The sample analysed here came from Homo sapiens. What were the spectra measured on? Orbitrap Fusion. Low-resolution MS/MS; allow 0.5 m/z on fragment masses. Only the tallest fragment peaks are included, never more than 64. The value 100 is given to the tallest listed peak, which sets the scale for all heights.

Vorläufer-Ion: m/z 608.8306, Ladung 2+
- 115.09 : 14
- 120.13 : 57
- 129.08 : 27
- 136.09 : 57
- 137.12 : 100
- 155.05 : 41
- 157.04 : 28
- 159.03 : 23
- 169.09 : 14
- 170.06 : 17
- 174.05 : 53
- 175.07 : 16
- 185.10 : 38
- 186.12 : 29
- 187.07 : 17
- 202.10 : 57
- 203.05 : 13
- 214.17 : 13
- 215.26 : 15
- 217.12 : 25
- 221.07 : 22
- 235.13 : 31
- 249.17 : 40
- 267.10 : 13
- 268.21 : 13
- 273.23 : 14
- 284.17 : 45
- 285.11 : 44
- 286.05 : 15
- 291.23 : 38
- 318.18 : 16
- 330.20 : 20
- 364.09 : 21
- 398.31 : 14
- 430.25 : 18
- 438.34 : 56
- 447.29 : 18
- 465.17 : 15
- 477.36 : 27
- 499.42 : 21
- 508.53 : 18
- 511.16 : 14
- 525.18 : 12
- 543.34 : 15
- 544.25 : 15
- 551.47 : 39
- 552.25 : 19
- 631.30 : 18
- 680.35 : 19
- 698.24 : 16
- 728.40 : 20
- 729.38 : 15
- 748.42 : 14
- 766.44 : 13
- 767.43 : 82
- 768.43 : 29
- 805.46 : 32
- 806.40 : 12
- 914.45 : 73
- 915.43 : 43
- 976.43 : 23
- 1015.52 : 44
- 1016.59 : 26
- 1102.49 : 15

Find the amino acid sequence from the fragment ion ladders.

A neutral mass of 1215.647 Da follows from the precursor at m/z 608.8306 with charge 2+.

The y ladder begins at 19.018 (water plus a proton) and is read from the C-terminus:
y 155.05: +136.03 = residues left unassigned
y 291.23: +136.18 = residues left unassigned
y 438.34: +147.11 = F
y 551.47: +113.13 = L/I
y 680.35: +128.88 = E
y 767.43: +87.08 = S
y 914.45: +147.02 = F
y 1015.52: +101.07 = T
y 1102.49: +86.97 = S
Beyond the last y ion, up to the whole peptide (MH+): 114.16 = N

From these steps alone: NSTFSELF[gap 136.18][gap 136.03]. Leu and Ile weigh the same, so both are written L.

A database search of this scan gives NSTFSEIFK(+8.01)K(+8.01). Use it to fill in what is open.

136.18 Da is K(+8.01), whose residues add up to 136.109.
136.03 Da is K(+8.01), whose residues add up to 136.109.
The whole peptide comes to 1215.647 Da, against 1215.647 measured.

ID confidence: confident, 99%
Fragment assignments:
m/z 155.05: y1 +K(+8.01)
m/z 291.23: y2 +K(+8.01)
m/z 438.34: y3 +F
m/z 551.47: y4 +I
m/z 680.35: y5 +E
m/z 767.43: y6 +S
m/z 914.45: y7 +F
m/z 1015.52: y8 +T
m/z 508.53: y8++
m/z 1102.49: y9 +S
m/z 202.10: b2 +NS
m/z 137.12: y1-H2O
m/z 273.23: y2-H2O
m/z 185.10: b2-NH3
m/z 174.05: a2
m/z 120.13: immonium F
m/z 768.43: y6 iso1
m/z 915.43: y7 iso1
m/z 1016.59: y8 iso1